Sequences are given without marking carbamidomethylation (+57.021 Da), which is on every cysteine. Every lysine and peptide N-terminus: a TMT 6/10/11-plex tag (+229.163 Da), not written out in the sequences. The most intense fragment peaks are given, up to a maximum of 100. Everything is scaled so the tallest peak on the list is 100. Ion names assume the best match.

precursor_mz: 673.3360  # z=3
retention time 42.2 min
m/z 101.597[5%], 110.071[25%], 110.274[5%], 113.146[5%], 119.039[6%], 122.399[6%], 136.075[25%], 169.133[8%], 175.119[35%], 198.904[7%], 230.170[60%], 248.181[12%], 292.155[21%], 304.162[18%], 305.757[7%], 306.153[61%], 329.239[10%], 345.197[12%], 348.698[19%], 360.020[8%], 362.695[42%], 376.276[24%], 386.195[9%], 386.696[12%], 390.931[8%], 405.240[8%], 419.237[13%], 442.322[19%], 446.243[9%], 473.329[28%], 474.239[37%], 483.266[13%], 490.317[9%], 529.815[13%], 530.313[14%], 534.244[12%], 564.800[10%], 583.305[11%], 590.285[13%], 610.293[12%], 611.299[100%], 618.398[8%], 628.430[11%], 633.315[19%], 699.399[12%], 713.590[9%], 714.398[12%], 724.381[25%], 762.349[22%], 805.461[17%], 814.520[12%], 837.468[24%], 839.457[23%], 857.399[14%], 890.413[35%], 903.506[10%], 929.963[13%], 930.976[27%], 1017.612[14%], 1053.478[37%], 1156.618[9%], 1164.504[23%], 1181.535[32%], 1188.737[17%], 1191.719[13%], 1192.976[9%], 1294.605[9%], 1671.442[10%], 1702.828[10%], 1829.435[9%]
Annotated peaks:
110.071 imm. H
136.075 imm. Y
175.119 y1
230.170 tag ion
306.153 b3++
345.197 b1
362.695 b4++
419.237 b5++
446.243 a2
474.239 b2
483.266 b6++
534.244 y4
564.800 b7++
583.305 a3
611.299 b3
633.315 y5
724.381 b4
762.349 y6
837.468 b5
890.413 y7
1053.478 y8
1164.504 y9-NH3
1181.535 y9
Putative peptide: DEHLLQYQEVCAQR
P(correct): 99%
Modifications: only the fixed ones
Elemental formula: C83[13C]4H137N24[15N]O28S
Explained intensity: 54%
Bonds covered: 11 of 13
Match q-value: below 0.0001

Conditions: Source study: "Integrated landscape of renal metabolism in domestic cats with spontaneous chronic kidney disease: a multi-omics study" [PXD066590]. This sample is of Felis catus origin. Recorded for this sample: material: kidney medulla. The peptides result from digestion with trypsin. Measured on Orbitrap Fusion Lumos.